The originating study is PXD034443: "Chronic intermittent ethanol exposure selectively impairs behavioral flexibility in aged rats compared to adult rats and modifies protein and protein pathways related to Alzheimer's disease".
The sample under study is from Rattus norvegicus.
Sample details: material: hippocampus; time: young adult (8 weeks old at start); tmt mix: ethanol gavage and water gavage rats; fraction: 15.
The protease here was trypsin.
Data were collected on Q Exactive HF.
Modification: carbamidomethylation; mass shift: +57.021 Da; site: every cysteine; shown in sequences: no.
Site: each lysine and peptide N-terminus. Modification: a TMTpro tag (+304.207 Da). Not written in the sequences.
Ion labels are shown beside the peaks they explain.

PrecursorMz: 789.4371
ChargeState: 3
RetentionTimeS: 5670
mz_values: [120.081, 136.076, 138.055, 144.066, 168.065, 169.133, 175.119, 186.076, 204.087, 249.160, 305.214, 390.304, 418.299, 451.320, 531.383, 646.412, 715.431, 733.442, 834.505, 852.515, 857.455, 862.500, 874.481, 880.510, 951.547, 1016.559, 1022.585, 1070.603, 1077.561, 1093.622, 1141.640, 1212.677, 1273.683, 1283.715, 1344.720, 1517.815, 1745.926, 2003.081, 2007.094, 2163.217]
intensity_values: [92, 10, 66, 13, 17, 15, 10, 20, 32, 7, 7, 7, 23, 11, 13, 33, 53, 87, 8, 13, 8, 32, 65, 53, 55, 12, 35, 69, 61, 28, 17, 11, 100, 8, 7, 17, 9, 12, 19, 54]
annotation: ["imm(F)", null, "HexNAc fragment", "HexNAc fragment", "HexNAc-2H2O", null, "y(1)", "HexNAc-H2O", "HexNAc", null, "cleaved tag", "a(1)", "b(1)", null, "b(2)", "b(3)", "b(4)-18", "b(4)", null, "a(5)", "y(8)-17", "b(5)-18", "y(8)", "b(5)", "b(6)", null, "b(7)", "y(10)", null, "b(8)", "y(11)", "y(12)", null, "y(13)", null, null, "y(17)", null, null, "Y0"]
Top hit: ILDSFAAAPVPMSTAVLR and O-linked sugar of composition HexNAc1 (+203.079 Da), position not fixed by the fragments, good
Neutral mass: 2365.289 Da